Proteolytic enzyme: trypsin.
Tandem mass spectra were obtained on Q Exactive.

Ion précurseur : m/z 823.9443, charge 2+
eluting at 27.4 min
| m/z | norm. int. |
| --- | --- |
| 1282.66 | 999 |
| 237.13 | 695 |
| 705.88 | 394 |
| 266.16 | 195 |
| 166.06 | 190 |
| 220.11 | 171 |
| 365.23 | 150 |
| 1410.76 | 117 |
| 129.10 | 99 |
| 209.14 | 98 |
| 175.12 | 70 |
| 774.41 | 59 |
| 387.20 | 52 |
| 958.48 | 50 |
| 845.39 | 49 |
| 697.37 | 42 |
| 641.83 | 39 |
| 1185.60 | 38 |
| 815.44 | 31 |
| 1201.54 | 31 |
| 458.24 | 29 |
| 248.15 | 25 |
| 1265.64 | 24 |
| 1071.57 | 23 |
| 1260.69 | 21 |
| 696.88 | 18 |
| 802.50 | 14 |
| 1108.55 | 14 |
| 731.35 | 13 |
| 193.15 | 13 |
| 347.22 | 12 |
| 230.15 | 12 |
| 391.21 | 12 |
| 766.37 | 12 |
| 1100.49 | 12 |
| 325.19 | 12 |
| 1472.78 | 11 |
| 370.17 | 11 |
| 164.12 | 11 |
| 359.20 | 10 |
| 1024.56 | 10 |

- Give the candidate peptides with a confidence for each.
  VHKPNLINC[Carbamidomethyl]LAPDR
Reliability: very strong

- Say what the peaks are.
  175.12 = y1, 387.20 = y3, 458.24 = y4, 731.35 = y6, 845.39 = y7, 958.48 = y8, 1071.57 = y9, 1185.60 = y10, 1282.66 = y11, 641.83 = y11(2+), 1410.76 = y12, 705.88 = y12(2+), 774.41 = y13(2+), 237.13 = b2, 365.23 = b3, 802.50 = b7, 1260.69 = b11, 1472.78 = b13, 370.17 = y3-NH3, 1265.64 = y11-NH3, 696.88 = y12-H2O(2+), 697.37 = y12-NH3(2+), 347.22 = b3-H2O, 209.14 = a2, 815.44 = parent-NH3(2+), 266.16 = int(HK), 325.19 = int(PNL)